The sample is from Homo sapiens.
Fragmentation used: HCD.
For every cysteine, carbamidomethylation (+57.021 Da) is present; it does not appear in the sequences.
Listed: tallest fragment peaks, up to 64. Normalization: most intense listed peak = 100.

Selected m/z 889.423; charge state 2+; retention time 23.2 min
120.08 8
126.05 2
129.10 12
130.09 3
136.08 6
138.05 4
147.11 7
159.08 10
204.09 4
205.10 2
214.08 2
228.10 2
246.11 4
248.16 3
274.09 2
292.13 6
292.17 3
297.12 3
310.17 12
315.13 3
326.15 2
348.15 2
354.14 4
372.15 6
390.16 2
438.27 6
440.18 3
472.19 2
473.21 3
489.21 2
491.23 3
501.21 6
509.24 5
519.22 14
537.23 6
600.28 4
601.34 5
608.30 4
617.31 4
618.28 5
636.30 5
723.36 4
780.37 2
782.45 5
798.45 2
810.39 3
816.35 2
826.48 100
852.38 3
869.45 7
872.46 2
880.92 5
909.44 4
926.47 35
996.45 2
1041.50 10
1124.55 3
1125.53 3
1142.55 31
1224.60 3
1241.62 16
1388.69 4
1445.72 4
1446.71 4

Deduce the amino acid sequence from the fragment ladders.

Neutral precursor mass: 1776.831 Da, from m/z 889.423 at charge 2+.

We read the y series from the C-terminus, starting from water plus a proton (19.018):
y1 147.11: +128.09 = K
y2 310.17: +163.06 = Y
y3 438.27: +128.10 = K
y4 601.34: +163.07 = Y
y? 869.45: +268.11 = possibly H + M
y? 926.47: +57.02 = G
y? 1041.50: +115.03 = D
y? 1142.55: +101.05 = T
y? 1241.62: +99.07 = V
y? 1388.69: +147.07 = F
y? 1445.72: +57.03 = G
Gap from the last y ion to MH+: 332.12 = residues not identified by this step

b ions read from the N-terminal end; the starting point is a proton (1.007):
b2 159.08: +158.07 = possibly A + S, or G + T
b3 246.11: +87.03 = S
b5 390.16: +144.05 = possibly G + S
b6 537.23: +147.07 = F
b7 636.30: +99.07 = V
b9 852.38: +216.08 = possibly D + T, or E + S

b 246.11 plus y 1445.72 differs from the neutral mass plus two protons by 87.02 = S

These singly charged ions give only part of the sequence: [gap 158.07]SSGFVTDG[gap 268.11]YKYK.

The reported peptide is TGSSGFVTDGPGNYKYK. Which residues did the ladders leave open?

Gap 158.07 -> TG (158.069)
Gap 268.11 -> PGN (268.117)
Whole peptide: calculated 1776.832 Da, measured 1776.831.

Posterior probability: 0.99
Peak labels: immonium F at 120.08 | y1-H2O at 129.10 | y1-NH3 at 130.09 | immonium Y at 136.08 | y1 at 147.11 | b2 at 159.08 | internal GF at 205.10 | b3-H2O at 228.10 | b3 at 246.11 | internal SGF at 292.13 | y2-H2O at 292.17 | y2 at 310.17 | b4-H2O at 315.13 | internal GPGN at 326.15 | b5-H2O at 372.15 | b5 at 390.16 | y3 at 438.27 | a6 at 509.24 | b6-H2O at 519.22 | b6 at 537.23 | y4 at 601.34 | a7 at 608.30 | b7-H2O at 618.28 | b7 at 636.30 | y13++ at 723.36 | y15++ at 810.39 | b9 at 852.38 | y7 at 869.45 | prec-NH3++ at 880.92 | y8-NH3 at 909.44 | y8 at 926.47 | y9 at 1041.50 | y10-H2O at 1124.55 | y10-NH3 at 1125.53 | y10 at 1142.55 | y11-NH3 at 1224.60 | y11 at 1241.62 | y12 at 1388.69 | y13 at 1445.72 | y13 iso1 at 1446.71